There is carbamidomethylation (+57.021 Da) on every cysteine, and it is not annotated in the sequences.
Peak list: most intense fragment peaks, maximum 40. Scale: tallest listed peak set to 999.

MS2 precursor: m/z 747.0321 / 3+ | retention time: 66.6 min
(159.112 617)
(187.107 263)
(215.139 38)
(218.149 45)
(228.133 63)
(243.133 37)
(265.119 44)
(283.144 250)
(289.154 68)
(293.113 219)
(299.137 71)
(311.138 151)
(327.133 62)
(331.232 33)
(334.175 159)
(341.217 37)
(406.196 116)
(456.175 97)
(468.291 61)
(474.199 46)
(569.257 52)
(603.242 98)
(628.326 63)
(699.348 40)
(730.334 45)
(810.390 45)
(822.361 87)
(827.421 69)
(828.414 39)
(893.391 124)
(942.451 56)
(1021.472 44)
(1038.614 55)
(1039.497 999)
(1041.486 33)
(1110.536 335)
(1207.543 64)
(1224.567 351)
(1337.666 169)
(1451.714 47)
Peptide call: SVFYYEILNAPDQACHLAK - secure, 99%
Molecular formula: C102H151N25O30S
Calculated mass: 2238.0779 Da
Precursor error: -1.5 ppm
Explained intensity: 91%
Cleavages seen: 13 of 18
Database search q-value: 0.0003
Protein's organism: Sordaria macrospora
Annotated peaks: 218.149 y2, 331.232 y3, 468.291 y4, 628.326 y5, 699.348 y6, 827.421 y7, 942.451 y8, 1039.497 y9, 1110.536 y10, 1224.567 y11, 1337.666 y12, 187.107 b2, 334.175 b3, 810.390 y7-NH3, 1021.472 y9-H2O, 1207.543 y11-NH3, 159.112 a2, 215.139 int EI-CO, 228.133 int LN, 243.133 int EI, 265.119 int YE-CO, 283.144 int FY-CO, 293.113 int YE, 299.137 int YY-CO, 311.138 int FY, 327.133 int YY, 341.217 int ILN, 406.196 int YEI, 456.175 int YYE, 474.199 int FYY, 569.257 int YYEI, 603.242 int FYYE

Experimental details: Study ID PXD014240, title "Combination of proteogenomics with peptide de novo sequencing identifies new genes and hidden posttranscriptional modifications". The sample under study is from Sordaria macrospora. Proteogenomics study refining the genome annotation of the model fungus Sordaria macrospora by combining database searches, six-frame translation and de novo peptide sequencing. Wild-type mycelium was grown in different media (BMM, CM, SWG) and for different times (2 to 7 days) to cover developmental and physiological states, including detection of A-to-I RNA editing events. Experimental condition: strain: R19027 (wild type); genotype: wild type; genome: PRJNA391581; material: mycelium; time: 7 days; medium: BMM liquid medium; method: trypsin digestion, pH 8. Protease for the digest: trypsin.